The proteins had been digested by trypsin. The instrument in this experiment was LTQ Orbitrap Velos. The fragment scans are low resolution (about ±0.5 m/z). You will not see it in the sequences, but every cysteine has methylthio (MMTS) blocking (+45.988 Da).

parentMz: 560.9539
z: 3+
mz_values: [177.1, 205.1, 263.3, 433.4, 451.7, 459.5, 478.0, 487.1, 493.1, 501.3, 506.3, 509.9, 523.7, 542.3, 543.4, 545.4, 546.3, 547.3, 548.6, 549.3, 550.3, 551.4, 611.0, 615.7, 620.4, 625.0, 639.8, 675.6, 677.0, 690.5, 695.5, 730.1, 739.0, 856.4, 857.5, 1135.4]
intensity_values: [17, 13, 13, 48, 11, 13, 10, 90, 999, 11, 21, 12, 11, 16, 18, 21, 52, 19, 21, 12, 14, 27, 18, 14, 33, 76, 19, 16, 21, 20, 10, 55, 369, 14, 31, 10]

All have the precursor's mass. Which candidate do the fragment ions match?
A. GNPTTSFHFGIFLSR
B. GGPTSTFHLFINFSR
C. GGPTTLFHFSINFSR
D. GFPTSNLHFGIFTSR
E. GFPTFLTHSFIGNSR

GFPTFLTHSFIGNSR, option E.

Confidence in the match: 0.99
Annotation:
y13³⁺: 493.1
y13²⁺: 739.0
y13-H2O³⁺: 487.1
b11²⁺: 625.0
y13-H2O²⁺: 730.1
y5: 546.3
y4: 433.4
y12²⁺: 690.5
y5 iso1: 547.3